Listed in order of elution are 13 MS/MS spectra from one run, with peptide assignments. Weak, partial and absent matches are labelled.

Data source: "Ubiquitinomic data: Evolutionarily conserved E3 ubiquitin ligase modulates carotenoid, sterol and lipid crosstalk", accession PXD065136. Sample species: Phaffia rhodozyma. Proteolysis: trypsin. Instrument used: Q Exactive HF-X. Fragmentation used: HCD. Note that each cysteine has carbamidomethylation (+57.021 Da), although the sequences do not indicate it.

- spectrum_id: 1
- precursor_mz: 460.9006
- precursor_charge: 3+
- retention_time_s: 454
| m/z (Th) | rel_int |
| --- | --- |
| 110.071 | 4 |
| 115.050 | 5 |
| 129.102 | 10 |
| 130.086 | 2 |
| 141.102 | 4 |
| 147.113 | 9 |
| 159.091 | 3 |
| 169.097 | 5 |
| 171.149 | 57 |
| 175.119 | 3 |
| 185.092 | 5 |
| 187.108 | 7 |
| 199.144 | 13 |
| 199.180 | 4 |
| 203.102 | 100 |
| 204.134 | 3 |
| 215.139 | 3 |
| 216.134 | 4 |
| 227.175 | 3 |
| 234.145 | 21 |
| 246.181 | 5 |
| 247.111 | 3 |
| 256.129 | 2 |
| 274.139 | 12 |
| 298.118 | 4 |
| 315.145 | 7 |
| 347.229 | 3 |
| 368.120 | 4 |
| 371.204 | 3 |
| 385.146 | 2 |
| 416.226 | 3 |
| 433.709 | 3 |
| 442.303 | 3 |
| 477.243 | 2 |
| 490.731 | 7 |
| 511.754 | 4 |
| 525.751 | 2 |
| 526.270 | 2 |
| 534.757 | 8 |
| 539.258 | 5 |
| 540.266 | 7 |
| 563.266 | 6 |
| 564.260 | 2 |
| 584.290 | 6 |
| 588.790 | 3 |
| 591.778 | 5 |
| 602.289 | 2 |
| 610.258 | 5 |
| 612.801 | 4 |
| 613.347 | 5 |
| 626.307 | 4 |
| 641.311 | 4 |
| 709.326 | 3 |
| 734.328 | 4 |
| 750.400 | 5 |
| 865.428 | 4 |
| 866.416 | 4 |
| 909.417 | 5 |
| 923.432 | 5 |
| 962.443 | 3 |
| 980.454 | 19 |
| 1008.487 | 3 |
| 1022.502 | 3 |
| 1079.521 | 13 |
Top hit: unidentified

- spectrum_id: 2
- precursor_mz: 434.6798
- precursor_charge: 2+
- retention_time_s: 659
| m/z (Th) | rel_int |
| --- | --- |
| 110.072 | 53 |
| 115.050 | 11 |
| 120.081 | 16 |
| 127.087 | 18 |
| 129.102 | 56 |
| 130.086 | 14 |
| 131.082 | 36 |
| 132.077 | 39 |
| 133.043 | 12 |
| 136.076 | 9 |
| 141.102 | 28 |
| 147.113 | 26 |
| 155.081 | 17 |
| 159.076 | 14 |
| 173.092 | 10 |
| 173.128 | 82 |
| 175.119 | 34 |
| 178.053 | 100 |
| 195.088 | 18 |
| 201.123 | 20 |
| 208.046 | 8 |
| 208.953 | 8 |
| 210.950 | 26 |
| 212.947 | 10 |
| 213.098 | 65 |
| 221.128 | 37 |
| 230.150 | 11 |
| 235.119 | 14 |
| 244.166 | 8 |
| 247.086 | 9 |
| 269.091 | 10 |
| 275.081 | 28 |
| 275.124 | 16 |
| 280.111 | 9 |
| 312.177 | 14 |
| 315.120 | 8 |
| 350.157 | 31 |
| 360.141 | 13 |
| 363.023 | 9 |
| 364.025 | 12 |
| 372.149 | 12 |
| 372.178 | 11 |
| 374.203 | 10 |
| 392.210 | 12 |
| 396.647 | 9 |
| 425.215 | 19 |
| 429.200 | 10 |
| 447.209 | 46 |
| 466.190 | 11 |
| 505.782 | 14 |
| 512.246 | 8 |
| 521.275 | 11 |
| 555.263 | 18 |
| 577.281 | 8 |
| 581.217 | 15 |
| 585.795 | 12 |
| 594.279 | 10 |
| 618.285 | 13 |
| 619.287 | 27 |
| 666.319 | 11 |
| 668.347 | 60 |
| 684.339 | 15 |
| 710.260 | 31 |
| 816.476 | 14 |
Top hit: NCFPHHG
ID confidence: probable, 95%
Mods: only the fixed ones
Precursor error: +0.5 ppm
Assignments: y2 at 213.098 | y3 at 350.157 | y4 at 447.209 | y5 at 594.279 | b2 at 275.081 | y2-H2O at 195.088 | y4-H2O at 429.200 | a2 at 247.086 | H immonium at 110.072 | F immonium at 120.081 | C(cam) immonium at 133.043

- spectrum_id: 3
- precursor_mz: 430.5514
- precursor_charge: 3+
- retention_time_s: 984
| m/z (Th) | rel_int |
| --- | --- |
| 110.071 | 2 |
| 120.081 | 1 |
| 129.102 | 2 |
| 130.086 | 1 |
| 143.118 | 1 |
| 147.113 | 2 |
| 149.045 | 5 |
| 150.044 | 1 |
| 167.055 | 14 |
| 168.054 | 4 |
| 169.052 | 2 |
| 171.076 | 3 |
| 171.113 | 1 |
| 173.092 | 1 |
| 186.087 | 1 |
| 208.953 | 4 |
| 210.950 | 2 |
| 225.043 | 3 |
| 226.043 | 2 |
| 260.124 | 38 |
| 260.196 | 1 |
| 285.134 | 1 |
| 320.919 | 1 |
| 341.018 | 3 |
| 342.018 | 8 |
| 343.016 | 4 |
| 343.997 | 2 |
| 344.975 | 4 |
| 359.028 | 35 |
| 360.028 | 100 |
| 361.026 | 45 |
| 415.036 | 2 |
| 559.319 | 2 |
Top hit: FHHIDQHLDK
ID confidence: outside chance, 30%
Assignments: y1 at 147.113 | b2 at 285.134 | y1-H2O at 129.102 | y1-NH3 at 130.086 | H immonium at 110.071 | F immonium at 120.081

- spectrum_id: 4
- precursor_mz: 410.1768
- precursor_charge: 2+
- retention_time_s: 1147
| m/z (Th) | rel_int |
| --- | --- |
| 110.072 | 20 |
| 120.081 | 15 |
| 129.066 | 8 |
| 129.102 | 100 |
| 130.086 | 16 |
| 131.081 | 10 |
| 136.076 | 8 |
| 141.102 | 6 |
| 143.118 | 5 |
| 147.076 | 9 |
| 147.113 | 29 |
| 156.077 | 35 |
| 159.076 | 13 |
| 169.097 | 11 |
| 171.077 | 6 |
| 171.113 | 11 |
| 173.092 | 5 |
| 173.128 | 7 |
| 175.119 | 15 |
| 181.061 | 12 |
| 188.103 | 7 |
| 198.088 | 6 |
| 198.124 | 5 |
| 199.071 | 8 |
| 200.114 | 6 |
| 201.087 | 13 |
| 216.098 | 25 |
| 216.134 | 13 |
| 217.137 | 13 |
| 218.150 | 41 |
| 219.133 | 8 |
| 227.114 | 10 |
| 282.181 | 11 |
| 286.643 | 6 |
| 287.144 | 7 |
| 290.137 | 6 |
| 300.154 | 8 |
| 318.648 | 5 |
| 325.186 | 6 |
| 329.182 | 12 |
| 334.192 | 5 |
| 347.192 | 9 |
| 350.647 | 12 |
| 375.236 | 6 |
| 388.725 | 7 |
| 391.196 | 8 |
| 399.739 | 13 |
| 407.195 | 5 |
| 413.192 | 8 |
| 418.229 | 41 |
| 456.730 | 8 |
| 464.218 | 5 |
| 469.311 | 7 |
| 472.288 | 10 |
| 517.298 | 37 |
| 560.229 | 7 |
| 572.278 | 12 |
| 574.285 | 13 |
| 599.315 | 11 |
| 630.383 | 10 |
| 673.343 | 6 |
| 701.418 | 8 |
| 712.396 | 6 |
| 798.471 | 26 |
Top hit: TGTM[Oxidation]WAH
ID confidence: favoured, 80%
Assignments: y1 at 156.077 | y2 at 227.114 | y3 at 413.192 | y4 at 560.229 | b2 at 159.076 | y6-H2O 2+ at 350.647 | a2 at 131.081 | H immonium at 110.072

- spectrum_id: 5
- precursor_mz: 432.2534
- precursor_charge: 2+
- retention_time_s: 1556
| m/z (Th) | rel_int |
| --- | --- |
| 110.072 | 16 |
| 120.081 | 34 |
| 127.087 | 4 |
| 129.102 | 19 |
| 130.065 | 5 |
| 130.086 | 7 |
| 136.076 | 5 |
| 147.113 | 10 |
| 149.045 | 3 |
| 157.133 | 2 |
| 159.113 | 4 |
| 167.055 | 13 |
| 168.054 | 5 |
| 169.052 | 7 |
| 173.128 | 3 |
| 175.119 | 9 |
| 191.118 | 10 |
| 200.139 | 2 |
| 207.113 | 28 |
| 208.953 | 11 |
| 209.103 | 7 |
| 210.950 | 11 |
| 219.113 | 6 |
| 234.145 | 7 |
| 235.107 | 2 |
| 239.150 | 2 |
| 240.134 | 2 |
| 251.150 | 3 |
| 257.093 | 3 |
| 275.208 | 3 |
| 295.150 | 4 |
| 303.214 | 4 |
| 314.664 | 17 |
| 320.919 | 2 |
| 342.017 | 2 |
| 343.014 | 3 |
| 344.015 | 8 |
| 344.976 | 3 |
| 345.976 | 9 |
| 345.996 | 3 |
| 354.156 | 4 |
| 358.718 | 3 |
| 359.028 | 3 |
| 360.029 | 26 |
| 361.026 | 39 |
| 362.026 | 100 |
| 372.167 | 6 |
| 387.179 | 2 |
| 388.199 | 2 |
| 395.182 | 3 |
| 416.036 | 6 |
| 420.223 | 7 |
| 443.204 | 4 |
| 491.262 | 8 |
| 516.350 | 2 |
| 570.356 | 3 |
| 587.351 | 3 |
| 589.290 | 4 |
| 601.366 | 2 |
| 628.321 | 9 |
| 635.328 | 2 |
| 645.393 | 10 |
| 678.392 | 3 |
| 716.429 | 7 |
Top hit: FAEIQKK
ID confidence: favoured, 75%
Assignments: y1 at 147.113 | y2 at 275.208 | y4 at 516.350 | y5 at 645.393 | y6 at 716.429 | y6 2+ at 358.718 | b2 at 219.113 | y1-H2O at 129.102 | y1-NH3 at 130.086 | a2 at 191.118 | F immonium at 120.081

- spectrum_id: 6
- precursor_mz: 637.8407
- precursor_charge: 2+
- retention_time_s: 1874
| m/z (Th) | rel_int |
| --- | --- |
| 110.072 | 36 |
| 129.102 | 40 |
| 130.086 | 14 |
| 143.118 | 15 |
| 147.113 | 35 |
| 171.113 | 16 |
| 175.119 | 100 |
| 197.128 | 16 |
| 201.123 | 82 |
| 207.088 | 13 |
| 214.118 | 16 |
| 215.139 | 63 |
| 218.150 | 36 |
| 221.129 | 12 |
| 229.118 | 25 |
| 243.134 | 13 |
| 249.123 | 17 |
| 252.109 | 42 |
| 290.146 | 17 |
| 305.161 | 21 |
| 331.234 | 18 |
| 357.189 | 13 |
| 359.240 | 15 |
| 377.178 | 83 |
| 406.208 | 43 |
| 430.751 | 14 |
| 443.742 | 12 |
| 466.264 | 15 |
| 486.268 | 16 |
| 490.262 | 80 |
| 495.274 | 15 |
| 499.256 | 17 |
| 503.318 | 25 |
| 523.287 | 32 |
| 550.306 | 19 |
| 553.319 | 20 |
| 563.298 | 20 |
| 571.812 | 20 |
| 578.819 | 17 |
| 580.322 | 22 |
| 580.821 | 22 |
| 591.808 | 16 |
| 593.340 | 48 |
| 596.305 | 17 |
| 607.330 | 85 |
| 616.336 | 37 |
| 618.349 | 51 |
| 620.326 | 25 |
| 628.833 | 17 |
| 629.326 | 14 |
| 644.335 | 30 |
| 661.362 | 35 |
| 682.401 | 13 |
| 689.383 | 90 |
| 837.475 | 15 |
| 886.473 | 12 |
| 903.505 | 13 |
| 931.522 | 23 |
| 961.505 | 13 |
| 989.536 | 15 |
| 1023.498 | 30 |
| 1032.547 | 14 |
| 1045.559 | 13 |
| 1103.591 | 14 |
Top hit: DLNK[GG]ADTALAK picked at isotope +1
ID confidence: secure, 99%
Mods: a diglycine remnant of ubiquitin on K4
Assignments: y1 at 147.113 | y2 at 218.150 | y3 at 331.234 | y5 at 503.318 | y6 at 618.349 | y7 at 689.383 | y8 at 931.522 | y8 2+ at 466.264 | y9 at 1045.559 | y9 2+ at 523.287 | b2 at 229.118 | y1-H2O at 129.102 | y1-NH3 at 130.086 | b6-H2O 2+ at 377.178 | a2 at 201.123 | prec-NH3 2+ at 628.833

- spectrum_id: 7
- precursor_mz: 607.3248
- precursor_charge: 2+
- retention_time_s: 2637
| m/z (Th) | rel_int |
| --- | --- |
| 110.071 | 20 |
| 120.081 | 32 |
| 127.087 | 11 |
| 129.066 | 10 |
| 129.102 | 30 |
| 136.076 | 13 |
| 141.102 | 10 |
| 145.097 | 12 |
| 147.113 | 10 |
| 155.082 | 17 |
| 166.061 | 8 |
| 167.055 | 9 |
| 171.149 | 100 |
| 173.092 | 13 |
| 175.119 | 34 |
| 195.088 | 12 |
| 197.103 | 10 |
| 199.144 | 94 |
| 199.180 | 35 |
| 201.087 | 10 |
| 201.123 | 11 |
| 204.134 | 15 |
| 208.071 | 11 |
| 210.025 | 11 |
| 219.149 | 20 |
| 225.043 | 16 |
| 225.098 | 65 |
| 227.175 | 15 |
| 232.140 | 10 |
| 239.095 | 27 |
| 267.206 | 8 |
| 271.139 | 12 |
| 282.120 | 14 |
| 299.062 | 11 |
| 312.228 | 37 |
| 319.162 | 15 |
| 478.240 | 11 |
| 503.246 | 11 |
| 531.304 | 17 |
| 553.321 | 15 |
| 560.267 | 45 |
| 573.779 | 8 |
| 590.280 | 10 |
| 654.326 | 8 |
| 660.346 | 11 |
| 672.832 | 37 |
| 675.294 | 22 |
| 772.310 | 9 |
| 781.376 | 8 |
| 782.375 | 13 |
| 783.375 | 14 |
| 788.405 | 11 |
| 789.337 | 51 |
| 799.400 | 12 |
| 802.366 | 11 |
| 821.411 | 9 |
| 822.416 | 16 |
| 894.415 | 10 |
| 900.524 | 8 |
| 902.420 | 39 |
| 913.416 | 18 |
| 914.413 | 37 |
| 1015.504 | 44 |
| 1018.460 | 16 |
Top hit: VVLLNDGPSN[Deamidated]GK
ID confidence: secure, 98%
Mods: deamidation on N10
Precursor error: +0.0 ppm
Assignments: y1 at 147.113 | y2 at 204.134 | y3 at 319.162 | y5 at 503.246 | y6 at 560.267 | y7 at 675.294 | y8 at 789.337 | y9 at 902.420 | y10 at 1015.504 | b2 at 199.144 | b3 at 312.228 | y1-H2O at 129.102 | y8-NH3 at 772.310 | a2 at 171.149

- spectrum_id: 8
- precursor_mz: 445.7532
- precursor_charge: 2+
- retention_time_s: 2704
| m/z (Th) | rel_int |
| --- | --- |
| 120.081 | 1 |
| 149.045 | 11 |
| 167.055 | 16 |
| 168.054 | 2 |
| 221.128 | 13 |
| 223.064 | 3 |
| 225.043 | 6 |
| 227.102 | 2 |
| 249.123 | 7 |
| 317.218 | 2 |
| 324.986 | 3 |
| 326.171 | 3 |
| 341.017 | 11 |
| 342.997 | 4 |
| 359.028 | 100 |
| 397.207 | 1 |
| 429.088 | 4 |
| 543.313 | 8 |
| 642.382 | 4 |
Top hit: TFVPEVAK
ID confidence: favoured, 70%
Assignments: y3 at 317.218 | y5 at 543.313 | y6 at 642.382 | b2 at 249.123 | a2 at 221.128 | F immonium at 120.081

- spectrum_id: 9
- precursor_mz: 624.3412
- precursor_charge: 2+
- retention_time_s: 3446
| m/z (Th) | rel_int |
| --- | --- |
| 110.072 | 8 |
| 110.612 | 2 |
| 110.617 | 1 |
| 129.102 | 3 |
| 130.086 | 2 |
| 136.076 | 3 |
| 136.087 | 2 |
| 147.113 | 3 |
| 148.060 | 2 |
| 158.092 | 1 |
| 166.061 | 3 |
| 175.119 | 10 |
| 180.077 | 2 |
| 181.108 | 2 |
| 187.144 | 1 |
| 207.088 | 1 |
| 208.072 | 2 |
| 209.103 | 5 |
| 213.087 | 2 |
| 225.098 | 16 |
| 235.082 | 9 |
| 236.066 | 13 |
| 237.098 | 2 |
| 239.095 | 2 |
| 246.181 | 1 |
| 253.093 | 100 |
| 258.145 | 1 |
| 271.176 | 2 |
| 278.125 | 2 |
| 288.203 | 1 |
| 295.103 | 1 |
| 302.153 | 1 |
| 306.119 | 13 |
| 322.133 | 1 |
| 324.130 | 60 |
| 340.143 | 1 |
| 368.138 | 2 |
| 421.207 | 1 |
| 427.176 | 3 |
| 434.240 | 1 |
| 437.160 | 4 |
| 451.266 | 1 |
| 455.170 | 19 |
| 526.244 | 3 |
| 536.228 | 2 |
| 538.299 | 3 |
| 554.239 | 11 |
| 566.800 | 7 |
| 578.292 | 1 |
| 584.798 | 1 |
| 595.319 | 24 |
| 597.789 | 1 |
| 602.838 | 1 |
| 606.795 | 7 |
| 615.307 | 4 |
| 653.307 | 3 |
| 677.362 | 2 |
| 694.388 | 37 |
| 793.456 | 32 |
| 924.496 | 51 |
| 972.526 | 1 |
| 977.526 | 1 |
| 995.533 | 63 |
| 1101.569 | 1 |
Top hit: no confident match

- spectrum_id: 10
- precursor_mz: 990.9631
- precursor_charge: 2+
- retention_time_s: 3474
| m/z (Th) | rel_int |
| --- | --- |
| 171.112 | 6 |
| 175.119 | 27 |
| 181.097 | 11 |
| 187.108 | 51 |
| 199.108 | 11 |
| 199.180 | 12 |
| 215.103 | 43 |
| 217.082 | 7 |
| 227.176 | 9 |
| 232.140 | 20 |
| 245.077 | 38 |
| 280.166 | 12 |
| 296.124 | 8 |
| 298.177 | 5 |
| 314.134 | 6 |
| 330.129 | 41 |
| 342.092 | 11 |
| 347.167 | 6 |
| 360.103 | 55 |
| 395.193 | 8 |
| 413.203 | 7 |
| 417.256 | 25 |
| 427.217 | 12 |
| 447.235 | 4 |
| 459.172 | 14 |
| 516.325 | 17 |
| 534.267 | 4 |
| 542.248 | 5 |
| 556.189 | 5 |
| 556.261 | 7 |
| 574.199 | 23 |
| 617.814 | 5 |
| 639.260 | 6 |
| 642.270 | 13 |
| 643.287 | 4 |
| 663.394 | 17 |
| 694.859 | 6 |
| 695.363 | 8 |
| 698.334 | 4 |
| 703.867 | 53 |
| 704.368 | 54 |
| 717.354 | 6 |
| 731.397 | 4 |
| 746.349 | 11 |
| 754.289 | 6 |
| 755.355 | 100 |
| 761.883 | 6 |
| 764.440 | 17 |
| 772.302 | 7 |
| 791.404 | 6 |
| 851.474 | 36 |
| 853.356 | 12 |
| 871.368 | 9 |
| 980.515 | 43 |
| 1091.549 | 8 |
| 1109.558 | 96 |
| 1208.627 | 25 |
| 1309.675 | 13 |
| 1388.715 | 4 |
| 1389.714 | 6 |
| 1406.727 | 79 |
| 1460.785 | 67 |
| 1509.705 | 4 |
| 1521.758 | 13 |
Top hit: DVDEDPTVEESTFVK[GG]R picked at isotope +1
ID confidence: secure, 99%
Mods: a diglycine remnant of ubiquitin on K15
Assignments: y1 at 175.119 | y2 at 417.256 | y3 at 516.325 | y4 at 663.394 | y5 at 764.440 | y6 at 851.474 | y7 at 980.515 | y8 at 1109.558 | y9 at 1208.627 | y10 at 1309.675 | y11 at 1406.727 | y11 2+ at 703.867 | y12 at 1521.758 | b2 at 215.103 | b3 at 330.129 | b4 at 459.172 | b5 at 574.199 | b7 at 772.302 | b8 at 871.368 | y8-H2O at 1091.549 | y11-H2O at 1388.715 | y11-H2O 2+ at 694.859 | b5-H2O at 556.189 | b7-H2O at 754.289 | b8-H2O at 853.356 | a2 at 187.108 | internal PT-CO at 171.112 | internal PT-H2O at 181.097 | internal PT at 199.108 | internal ES at 217.082 | internal DE at 245.077 | internal PTV-H2O at 280.166 | internal DPT-H2O at 296.124 | internal PTV at 298.177 | internal DPT at 314.134 | internal DED-H2O at 342.092 | internal DED at 360.103 | internal DPTV at 413.203 | internal PTVE at 427.217 | internal PTVEE at 556.261 | y11-H2O 2+ isotope at 695.363 | y11 2+ isotope at 704.368 | y11-H2O isotope at 1389.714

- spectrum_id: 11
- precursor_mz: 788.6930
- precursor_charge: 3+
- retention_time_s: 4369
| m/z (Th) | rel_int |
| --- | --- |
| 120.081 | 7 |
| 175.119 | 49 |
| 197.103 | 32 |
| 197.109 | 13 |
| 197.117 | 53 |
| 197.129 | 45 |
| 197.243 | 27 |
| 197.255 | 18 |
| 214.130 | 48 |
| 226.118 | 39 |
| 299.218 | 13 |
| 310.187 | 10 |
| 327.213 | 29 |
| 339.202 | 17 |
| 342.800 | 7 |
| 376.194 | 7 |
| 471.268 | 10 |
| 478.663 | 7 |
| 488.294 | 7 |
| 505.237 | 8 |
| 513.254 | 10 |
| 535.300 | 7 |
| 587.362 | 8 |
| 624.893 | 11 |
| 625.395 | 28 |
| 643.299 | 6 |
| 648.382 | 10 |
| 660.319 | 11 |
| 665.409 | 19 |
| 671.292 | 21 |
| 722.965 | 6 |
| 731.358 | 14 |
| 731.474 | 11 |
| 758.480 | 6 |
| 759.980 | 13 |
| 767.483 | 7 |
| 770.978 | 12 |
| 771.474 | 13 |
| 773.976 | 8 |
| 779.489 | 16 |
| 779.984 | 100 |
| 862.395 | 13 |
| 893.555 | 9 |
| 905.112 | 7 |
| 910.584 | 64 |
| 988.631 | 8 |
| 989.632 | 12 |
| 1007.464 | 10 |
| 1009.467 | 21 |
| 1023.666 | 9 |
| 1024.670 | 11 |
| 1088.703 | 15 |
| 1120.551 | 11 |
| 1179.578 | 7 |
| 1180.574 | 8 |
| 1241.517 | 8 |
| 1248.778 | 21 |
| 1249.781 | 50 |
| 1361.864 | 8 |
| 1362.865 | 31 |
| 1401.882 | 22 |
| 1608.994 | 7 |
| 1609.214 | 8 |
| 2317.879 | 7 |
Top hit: RECPQPQCGAGIFMAFHSNR picked at isotope +1
ID confidence: secure, 99%
Mods: only the fixed ones
Assignments: y1 at 175.119 | y3 at 376.194 | y4 at 513.254 | y5 at 660.319 | y6 at 731.358 | y7 at 862.395 | y8 at 1009.467 | y8 2+ at 505.237 | y10 at 1179.578 | b5 at 671.292 | b11 at 1241.517 | y5-NH3 at 643.299 | F immonium at 120.081 | y10 isotope at 1180.574

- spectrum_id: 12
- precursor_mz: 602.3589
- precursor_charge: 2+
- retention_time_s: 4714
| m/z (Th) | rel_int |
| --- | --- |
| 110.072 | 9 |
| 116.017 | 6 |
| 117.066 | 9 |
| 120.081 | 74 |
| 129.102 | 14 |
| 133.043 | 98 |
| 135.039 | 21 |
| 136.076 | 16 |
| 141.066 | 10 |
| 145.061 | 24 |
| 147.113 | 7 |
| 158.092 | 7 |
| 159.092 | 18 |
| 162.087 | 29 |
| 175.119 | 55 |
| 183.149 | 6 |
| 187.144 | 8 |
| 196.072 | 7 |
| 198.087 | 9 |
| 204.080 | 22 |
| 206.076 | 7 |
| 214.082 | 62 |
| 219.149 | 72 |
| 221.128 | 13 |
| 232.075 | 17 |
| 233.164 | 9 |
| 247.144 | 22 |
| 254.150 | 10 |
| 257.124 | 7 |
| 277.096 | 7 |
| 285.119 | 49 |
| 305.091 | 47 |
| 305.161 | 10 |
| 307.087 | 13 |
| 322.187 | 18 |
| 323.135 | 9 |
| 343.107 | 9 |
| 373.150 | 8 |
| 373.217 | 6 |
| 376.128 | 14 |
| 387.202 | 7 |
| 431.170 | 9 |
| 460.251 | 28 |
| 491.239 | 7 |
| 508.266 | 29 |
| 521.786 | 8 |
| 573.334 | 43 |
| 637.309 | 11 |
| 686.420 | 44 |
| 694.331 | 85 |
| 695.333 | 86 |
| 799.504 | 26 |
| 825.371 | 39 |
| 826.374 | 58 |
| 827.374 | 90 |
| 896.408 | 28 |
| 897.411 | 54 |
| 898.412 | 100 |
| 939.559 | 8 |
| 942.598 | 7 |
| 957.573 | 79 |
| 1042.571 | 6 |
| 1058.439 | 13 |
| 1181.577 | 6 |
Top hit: FVGTLIISPTR
ID confidence: secure, 99%
Mods: none
Precursor error: +0.8 ppm
Assignments: y1 at 175.119 | y3 at 373.217 | y4 at 460.251 | y5 at 573.334 | y6 at 686.420 | y7 at 799.504 | y9 at 957.573 | b2 at 247.144 | y1-NH3 at 158.092 | y9-H2O at 939.559 | b4-H2O at 387.202 | a2 at 219.149 | F immonium at 120.081

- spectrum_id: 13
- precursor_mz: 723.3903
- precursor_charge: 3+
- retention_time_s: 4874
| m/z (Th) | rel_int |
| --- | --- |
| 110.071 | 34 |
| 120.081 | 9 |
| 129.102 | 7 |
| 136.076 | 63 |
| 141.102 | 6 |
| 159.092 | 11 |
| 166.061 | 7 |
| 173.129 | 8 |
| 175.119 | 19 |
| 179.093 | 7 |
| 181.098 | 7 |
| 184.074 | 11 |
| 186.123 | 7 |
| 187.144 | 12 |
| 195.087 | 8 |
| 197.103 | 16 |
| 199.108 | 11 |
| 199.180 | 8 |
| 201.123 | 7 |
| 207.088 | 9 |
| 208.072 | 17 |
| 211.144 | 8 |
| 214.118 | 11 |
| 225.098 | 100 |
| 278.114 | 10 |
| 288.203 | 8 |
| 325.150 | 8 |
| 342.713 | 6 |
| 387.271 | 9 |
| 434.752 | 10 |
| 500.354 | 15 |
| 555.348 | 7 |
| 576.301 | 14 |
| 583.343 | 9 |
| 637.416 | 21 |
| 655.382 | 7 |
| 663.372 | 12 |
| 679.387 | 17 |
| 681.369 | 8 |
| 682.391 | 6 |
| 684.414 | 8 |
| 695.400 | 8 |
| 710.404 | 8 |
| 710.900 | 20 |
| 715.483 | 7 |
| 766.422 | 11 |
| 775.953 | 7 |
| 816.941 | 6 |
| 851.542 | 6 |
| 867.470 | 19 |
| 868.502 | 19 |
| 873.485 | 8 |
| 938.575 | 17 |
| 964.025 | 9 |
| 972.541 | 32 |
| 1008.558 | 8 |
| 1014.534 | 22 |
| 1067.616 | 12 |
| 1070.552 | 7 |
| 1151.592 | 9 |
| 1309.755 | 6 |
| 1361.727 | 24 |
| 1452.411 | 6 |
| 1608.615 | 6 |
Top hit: SHPTLTGLPIHFTSPPVRPN
ID confidence: probable, 90%
Mods: none
Precursor error: -2.2 ppm
Assignments: y6 at 679.387 | y7 at 766.422 | y8 at 867.470 | y9 at 1014.534 | y10 at 1151.592 | y10 2+ at 576.301 | y12 at 1361.727 | y12 2+ at 681.369 | y15 2+ at 816.941 | y16 2+ at 873.485 | y18 2+ at 972.541 | b2 at 225.098 | y18-NH3 2+ at 964.025 | b2-H2O at 207.088 | a2 at 197.103 | internal PT-H2O at 181.098 | internal PT at 199.108 | internal LP at 211.144 | internal PTLTGL at 583.343 | H immonium at 110.071 | F immonium at 120.081